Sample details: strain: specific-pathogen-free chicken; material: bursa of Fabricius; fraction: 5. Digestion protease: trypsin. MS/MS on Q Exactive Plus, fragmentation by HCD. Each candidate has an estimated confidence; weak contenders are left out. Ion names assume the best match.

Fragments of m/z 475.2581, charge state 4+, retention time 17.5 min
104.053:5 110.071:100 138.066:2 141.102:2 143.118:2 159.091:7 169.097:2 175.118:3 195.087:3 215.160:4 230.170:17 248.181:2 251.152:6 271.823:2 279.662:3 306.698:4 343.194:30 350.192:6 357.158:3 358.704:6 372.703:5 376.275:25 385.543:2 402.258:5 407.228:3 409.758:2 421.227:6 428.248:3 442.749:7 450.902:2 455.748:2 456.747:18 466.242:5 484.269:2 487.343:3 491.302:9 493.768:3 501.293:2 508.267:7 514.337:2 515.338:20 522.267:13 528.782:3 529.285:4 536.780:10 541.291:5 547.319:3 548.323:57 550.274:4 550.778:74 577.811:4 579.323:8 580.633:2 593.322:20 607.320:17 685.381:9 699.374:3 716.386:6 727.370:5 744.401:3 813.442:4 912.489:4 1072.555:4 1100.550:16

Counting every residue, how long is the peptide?
Length: 13 residues.

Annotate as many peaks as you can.
376.28 (y1), 491.30 (y2), 548.32 (y3), 685.38 (y4), 343.19 (y4^2), 428.25 (y6^2), 493.77 (y7^2), 529.29 (y8^2), 577.81 (y9^2), 385.54 (y9^3), 501.29 (b2), 251.15 (b2^2), 279.66 (b3^2), 744.40 (b4), 372.70 (b4^2), 421.23 (b5^2), 912.49 (b6), 456.75 (b6^2), 522.27 (b7^2), 1100.55 (b8), 550.78 (b8^2), 607.32 (b9^2), 450.90 (b10^3), 484.27 (b2-17), 541.29 (b3-17), 727.37 (b4-17), 1072.56 (a8), 141.10 (PA-28 internal), 169.10 (PA internal), 195.09 (HG internal), 357.16 (PAMG internal), 104.05 (M immonium), 110.07 (H immonium), 159.09 (W immonium), 230.17 (cleaved tag)

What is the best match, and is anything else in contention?
[TMT6plex]-RDGWPAMGIHGDK[TMT6plex] - 99%

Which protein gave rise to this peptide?
Probable ATP-dependent RNA helicase DDX5 (DDX5, A0A3S5ZPN3), residues 359 to 371; it is shared, with other genes numbering 1.